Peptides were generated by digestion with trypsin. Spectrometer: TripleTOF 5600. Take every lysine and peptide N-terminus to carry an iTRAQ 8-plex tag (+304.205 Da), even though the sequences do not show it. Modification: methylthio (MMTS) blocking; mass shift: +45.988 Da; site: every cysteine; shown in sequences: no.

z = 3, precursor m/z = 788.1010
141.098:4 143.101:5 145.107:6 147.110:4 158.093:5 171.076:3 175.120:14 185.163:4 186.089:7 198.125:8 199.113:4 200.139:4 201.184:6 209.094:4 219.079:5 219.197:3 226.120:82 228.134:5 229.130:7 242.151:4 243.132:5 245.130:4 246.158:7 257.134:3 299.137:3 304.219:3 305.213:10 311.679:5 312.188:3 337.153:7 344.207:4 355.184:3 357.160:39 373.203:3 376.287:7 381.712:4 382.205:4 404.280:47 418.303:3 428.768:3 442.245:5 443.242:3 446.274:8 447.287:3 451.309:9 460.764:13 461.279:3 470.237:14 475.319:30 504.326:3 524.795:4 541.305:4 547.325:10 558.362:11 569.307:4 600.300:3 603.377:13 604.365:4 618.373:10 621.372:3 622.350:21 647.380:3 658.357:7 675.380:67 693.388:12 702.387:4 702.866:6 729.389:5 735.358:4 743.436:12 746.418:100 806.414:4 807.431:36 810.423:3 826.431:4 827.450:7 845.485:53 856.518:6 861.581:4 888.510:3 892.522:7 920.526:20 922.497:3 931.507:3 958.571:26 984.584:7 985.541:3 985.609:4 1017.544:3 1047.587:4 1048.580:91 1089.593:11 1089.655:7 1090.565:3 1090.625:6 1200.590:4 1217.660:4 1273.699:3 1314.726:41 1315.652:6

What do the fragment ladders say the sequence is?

The precursor ion (m/z 788.1010, charge 3+) has a neutral mass of 2361.281 Da.

y ladder from the C-terminus, baseline water + proton = 19.018:
y1 175.120: +156.102 = R
y2 246.158: +71.038 = A
y4 446.274: +200.116 = a gap, perhaps L/I + S, or T + V
y5 547.325: +101.051 = T
y? 675.380: +128.055 = a gap, perhaps Q, or A + G
y? 746.418: +71.038 = A
y? 845.485: +99.067 = V
y? 958.571: +113.086 = L/I
y? 1089.593: +131.022 = M
y? 1217.660: +128.067 = Q
y? 1314.726: +97.066 = P
End of the y ladder to MH+: 1047.56 = a stretch that the mass alone does not identify

b series, reading in from the N-terminus, initial value a proton (1.007):
b1 404.280: +403.273 = V with the terminal +304.21
b2 475.319: +71.039 = A
b3 622.350: +147.031 = M(+15.99)
b4 693.388: +71.038 = A
b5 807.431: +114.043 = N
b6 920.526: +113.095 = L/I
b7 1048.580: +128.054 = Q
b9 1273.699: +225.119 = a gap, perhaps P + Q

That gives VAM[+15.9949]ANLQPQMLVA(128.055 Da)T(200.116 Da)AR; these steps do not settle the rest. L = Leu or Ile.

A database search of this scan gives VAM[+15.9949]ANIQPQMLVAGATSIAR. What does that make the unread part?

128.055 = GA (calculated 128.059)
200.116 = SI (calculated 200.116)
Whole peptide: calculated 2361.282 Da, measured 2361.281.

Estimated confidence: 99%
Assignments:
175.120 → y1
246.158 → y2
446.274 → y4
547.325 → y5
675.380 → y7
746.418 → y8
845.485 → y9
958.571 → y10
1089.593 → y11
1217.660 → y12
1314.726 → y13
404.280 → b1
475.319 → b2
622.350 → b3
693.388 → b4
807.431 → b5
920.526 → b6
1048.580 → b7
1273.699 → b9
158.093 → y1-NH3
229.130 → y2-NH3
658.357 → y7-NH3
729.389 → y8-NH3
743.436 → b5-CH4SO
856.518 → b6-CH4SO
984.584 → b7-CH4SO
376.287 → a1
892.522 → a6
186.089 → internal AN
198.125 → internal QP-CO
200.139 → internal NI-CO
219.079 → internal AM[+15.9949]
226.120 → internal QP
228.134 → internal NI
242.151 → internal IQ
245.130 → internal ML
357.160 → internal PQM
305.213 → tag ion